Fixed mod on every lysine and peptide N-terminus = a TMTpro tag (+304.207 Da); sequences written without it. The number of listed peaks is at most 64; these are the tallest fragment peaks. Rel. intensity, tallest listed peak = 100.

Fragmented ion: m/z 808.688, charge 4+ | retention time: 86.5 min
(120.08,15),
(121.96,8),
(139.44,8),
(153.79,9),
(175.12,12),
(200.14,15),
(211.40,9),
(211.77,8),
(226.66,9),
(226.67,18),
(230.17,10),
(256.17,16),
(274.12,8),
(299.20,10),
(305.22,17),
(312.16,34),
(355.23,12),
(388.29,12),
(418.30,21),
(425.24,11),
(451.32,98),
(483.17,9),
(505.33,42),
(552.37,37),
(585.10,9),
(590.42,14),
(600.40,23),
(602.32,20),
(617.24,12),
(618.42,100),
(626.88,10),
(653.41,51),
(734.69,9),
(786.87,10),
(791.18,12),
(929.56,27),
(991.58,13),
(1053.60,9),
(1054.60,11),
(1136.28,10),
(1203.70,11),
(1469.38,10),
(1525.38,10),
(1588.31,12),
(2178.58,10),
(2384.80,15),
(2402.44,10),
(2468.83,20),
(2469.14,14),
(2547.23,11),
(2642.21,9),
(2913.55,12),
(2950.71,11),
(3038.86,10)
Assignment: ISIPVDISDSDMM[Oxidation]LNIINSSITTK (confidence 0.45); ISIPVDISDSDM[Oxidation]MLNIINSSITTK (confidence 0.45)
The doubt is over which residue is modified.
Neutral mass: 3230.723 Da
Matched peaks for the leading candidate:
(120.08,15) (?),
(121.96,8) (?),
(139.44,8) (?),
(153.79,9) (?),
(175.12,12) (?),
(200.14,15) (?),
(211.40,9) (?),
(211.77,8) (?),
(226.66,9) (?),
(226.67,18) (?),
(230.17,10) (?),
(256.17,16) (?),
(274.12,8) (?),
(299.20,10) (?),
(305.22,17) (whole tag),
(312.16,34) (PVD internal),
(355.23,12) (?),
(388.29,12) (?),
(418.30,21) (b1),
(425.24,11) (IPVD internal),
(451.32,98) (y1),
(483.17,9) (?),
(505.33,42) (b2),
(552.37,37) (y2),
(585.10,9) (?),
(590.42,14) (a3),
(600.40,23) (b3-H2O),
(602.32,20) (?),
(617.24,12) (?),
(618.42,100) (b3),
(626.88,10) (?),
(653.41,51) (y3),
(734.69,9) (?),
(786.87,10) (?),
(791.18,12) (?),
(929.56,27) (b6),
(991.58,13) (?),
(1053.60,9) (?),
(1054.60,11) (y7),
(1136.28,10) (?),
(1203.70,11) (?),
(1469.38,10) (?),
(1525.38,10) (?),
(1588.31,12) (?),
(2178.58,10) (?),
(2384.80,15) (?),
(2402.44,10) (?),
(2468.83,20) (?),
(2469.14,14) (?),
(2547.23,11) (?),
(2642.21,9) (?),
(2913.55,12) (?),
(2950.71,11) (?),
(3038.86,10) (?)

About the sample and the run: The material is from Homo sapiens. LNCaP nuclear lysates treated with RNA ligands; SPROX, TPP or triple helix pulldown; iFASP digestion, TMT 16-plex labelling, offline C18 cleanup; LC-MS/MS on Orbitrap Exploris 480. Sample details: strain: LNCaP; material: nuclear lysate. Proteolytic enzyme: trypsin. The peptide ions were fragmented by HCD; the mass spectrometer was Orbitrap Exploris 480.